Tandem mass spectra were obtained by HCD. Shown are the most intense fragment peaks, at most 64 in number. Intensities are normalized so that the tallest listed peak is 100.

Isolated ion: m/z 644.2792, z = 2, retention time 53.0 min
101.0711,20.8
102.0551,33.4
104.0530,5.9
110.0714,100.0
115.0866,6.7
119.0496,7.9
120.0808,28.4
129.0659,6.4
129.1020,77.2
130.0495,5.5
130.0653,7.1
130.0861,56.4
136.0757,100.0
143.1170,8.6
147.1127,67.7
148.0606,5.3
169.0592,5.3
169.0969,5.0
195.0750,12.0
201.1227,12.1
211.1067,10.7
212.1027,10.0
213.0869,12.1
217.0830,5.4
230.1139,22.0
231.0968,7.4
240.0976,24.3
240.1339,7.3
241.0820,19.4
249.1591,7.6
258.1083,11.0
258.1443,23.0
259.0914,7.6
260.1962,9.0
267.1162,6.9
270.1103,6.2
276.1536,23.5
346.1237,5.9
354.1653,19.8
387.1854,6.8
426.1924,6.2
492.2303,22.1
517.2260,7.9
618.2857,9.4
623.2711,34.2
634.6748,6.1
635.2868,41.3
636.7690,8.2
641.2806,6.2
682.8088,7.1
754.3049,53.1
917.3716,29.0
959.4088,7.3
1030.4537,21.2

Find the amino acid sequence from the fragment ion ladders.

Precursor neutral mass is 1286.544 Da (m/z 644.2792, charge state 2+).

In the y series, reading runs from the C-terminus and begins at water plus a proton (19.018):
y1 147.1127: +128.0949 = K
y2 276.1536: +129.0409 = E
y4 492.2303: +216.0767 = a gap consistent with D + T, or E + S
y5 623.2711: +131.0408 = M
y6 754.3049: +131.0338 = M
y7 917.3716: +163.0667 = Y
y8 1030.4537: +113.0821 = L/I
From the last y ion to the whole peptide (MH+): 257.10 = a gap consistent with A + W, or C(+57.02) + P, or E + Q

Putting the steps together: [257.10]LYMM[216.0767]EK. This is not a full sequence. Each L may be isoleucine.

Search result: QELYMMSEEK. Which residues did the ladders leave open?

The gap of 257.10 is QE, calculated 257.101.
The gap of 216.0767 is SE, calculated 216.075.
Whole peptide: calculated 1286.552 Da, measured 1286.544.

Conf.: strong, 90%
Annotation: 136.0757 = immonium Y; 129.1020 = y1-H2O; 147.1127 = y1; 130.0861 = y1-NH3; 754.3049 = y6; 635.2868 = prec-H2O(2+); 623.2711 = y5; 102.0551 = immonium E; 917.3716 = y7; 240.0976 = b2-H2O; 276.1536 = y2; 258.1443 = y2-H2O; 492.2303 = y4; 230.1139 = a2; 1030.4537 = y8; 101.0711 = a1; 354.1653 = b3-NH3; 241.0820 = b2-NH3; 258.1083 = b2; 517.2260 = b4-NH3; 259.0914 = int EE; 231.0968 = int EE-CO; 387.1854 = y3-H2O; 104.0530 = immonium M; 346.1237 = int SEE; 217.0830 = int SE